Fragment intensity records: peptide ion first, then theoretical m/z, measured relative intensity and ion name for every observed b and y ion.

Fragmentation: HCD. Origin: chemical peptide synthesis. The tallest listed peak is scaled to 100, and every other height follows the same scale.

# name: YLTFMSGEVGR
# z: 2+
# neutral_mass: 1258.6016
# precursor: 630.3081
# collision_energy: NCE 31
|mz|Int. %|assignment|
|:---|:---|:---|
|175.119|3|y1|
|232.140|5|y2|
|277.155|40|b2|
|331.209|10|y3|
|378.202|16|b3|
|460.251|3|y4|
|517.273|22|y5|
|604.305|66|y6|
|735.345|68|y7|
|882.414|49|y8|
|983.461|100|y9|
|1096.546|6|y10|

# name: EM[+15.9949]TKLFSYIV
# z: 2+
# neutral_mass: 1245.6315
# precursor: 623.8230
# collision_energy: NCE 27
|mz|Int. %|assignment|
|:---|:---|:---|
|118.086|18|y1|
|231.170|45|y2|
|277.085|5|b2|
|394.234|2|y3|
|427.210|3|b7++|
|506.228|2|b4|
|508.742|35|b8++|
|565.284|7|b9++|
|619.312|5|b5|
|766.380|8|b6|
|853.412|13|b7|
|970.561|7|y8|
|1016.476|100|b8|
|1129.560|11|b9|

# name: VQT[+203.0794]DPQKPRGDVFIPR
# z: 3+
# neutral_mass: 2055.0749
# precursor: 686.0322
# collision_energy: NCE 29
|mz|Int. %|assignment|
|:---|:---|:---|
|175.119|2|y1|
|228.134|9|b2|
|272.172|2|y2|
|528.801|4|y9++|
|631.393|9|y5|
|705.404|100|y12++|
|762.918|8|y13++|
|914.981|4|y14++|

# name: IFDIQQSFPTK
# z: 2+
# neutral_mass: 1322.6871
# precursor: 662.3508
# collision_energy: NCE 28
|mz|Int. %|assignment|
|:---|:---|:---|
|147.113|32|y1|
|248.160|12|y2|
|261.160|36|b2|
|345.213|71|y3|
|376.187|65|b3|
|492.282|14|y4|
|579.314|16|y5|
|605.809|8|y10++|
|617.329|6|b5|
|707.372|25|y6|
|835.431|40|y7|
|948.515|19|y8|
|979.488|6|b8|
|1063.542|100|y9|
|1210.610|27|y10|

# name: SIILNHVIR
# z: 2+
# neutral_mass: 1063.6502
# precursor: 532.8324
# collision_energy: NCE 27
|mz|Int. %|assignment|
|:---|:---|:---|
|175.119|11|y1|
|201.123|55|b2|
|262.669|1|y4++|
|288.203|9|y2|
|314.207|35|b3|
|319.690|6|y5++|
|376.232|21|y6++|
|387.271|9|y3|
|427.292|5|b4|
|432.774|100|y7++|
|489.316|7|y8++|
|524.330|40|y4|
|638.373|48|y5|
|678.393|3|b6|
|751.457|57|y6|
|777.462|4|b7|
|864.541|51|y7|
|890.546|3|b8|

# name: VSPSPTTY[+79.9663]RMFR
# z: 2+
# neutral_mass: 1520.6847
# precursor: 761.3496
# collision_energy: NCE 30
|mz|Int. %|assignment|
|:---|:---|:---|
|175.119|5|y1|
|187.108|3|b2|
|322.187|1|y2|
|576.257|25|y8++|
|619.773|7|y9++|
|668.299|100|y10++|
|711.815|35|y11++|
|852.359|2|y5|
|953.406|2|y6|
|1054.454|3|y7|
|1151.507|13|y8|
|1238.539|5|y9|
|1335.592|3|y10|
|1347.580|2|b11|

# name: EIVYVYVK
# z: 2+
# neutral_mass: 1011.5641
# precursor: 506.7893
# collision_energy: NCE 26
|mz|Int. %|assignment|
|:---|:---|:---|
|147.113|10|y1|
|243.134|18|b2|
|246.181|10|y2|
|336.192|6|y5++|
|342.202|2|b3|
|385.726|19|y6++|
|409.245|38|y3|
|508.313|48|y4|
|671.376|100|y5|
|770.445|73|y6|
|883.529|1|y7|

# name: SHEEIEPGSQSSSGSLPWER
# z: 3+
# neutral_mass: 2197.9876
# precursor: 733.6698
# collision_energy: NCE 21
|mz|Int. %|assignment|
|:---|:---|:---|
|175.119|5|y1|
|225.098|5|b2|
|294.150|19|y4++|
|304.162|3|y2|
|350.692|2|y5++|
|354.141|2|b3|
|440.196|4|b8++|
|466.235|4|y8++|
|483.183|3|b4|
|483.712|6|b9++|
|490.241|3|y3|
|509.751|4|y9++|
|547.741|9|b10++|
|553.267|5|y10++|
|587.294|93|y4|
|591.257|35|b11++|
|596.267|17|b5|
|617.297|11|y11++|
|634.773|7|b12++|
|678.289|10|b13++|
|700.378|16|y5|
|706.800|7|b14++|
|725.310|100|b6|
|737.850|60|y14++|
|750.316|19|b15++|
|787.410|17|y6|
|802.371|5|y15++|
|806.858|23|b16++|
|822.363|1|b7|
|844.431|44|y7|
|855.384|2|b17++|
|879.384|6|b8|
|931.463|35|y8|
|966.416|10|b9|
|1012.945|1|b19++|
|1018.495|22|y9|
|1094.475|8|b10|
|1105.527|20|y10|
|1181.507|5|b11|
|1233.586|2|y11|
|1268.539|2|b12|
|1499.625|1|b15|
|1612.708|4|b16|

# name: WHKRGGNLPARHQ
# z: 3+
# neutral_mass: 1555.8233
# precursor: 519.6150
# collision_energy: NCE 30
|mz|Int. %|assignment|
|:---|:---|:---|
|147.076|13|y1|
|284.135|5|y2|
|304.667|37|y5++|
|324.146|32|b2|
|361.209|3|y6++|
|418.717|11|b7++|
|440.236|2|y3|
|475.259|29|b8++|
|511.274|10|y4|
|553.302|8|y10++|
|608.326|100|y5|
|617.350|77|y11++|
|637.355|9|b11++|
|685.879|58|y12++|
|705.884|8|b12++|
|721.410|4|y6|
|836.427|5|b7|
|949.496|8|y9|

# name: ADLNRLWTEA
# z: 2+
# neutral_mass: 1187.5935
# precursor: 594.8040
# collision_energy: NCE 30
|mz|Int. %|assignment|
|:---|:---|:---|
|187.071|21|b2|
|219.098|17|y2|
|300.155|6|b3|
|320.145|36|y3|
|342.195|6|b6++|
|435.235|15|b7++|
|485.759|14|b8++|
|506.225|6|y4|
|550.280|4|b9++|
|570.299|38|b5|
|683.383|60|b6|
|775.410|13|y6|
|869.463|100|b7|
|889.453|29|y7|
|970.510|56|b8|
|1002.537|18|y8|
|1099.553|9|b9|
|1117.564|4|y9|

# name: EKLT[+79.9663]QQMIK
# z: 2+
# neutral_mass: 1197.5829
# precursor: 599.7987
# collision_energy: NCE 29
|mz|Int. %|assignment|
|:---|:---|:---|
|147.113|100|y1|
|258.145|23|b2|
|260.197|41|y2|
|371.229|39|b3|
|391.237|28|y3|
|404.684|5|b6++|
|519.296|35|y4|
|535.277|25|y8++|
|647.354|45|y5|
|680.302|5|b5|
|808.360|19|b6|
|828.369|20|y6|
|939.401|18|b7|
|941.453|26|y7|
|1052.485|8|b8|

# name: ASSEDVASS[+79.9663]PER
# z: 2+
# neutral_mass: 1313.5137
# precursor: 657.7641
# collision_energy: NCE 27
|mz|Int. %|assignment|
|:---|:---|:---|
|159.076|20|b2|
|175.119|14|y1|
|375.151|17|b4|
|401.214|54|y3|
|490.178|42|b5|
|578.730|35|y10++|
|589.246|33|b6|
|622.246|14|y11++|
|655.245|83|y5|
|726.282|72|y6|
|825.350|50|y7|
|940.377|100|y8|
|1069.420|23|y9|
|1156.452|22|y10|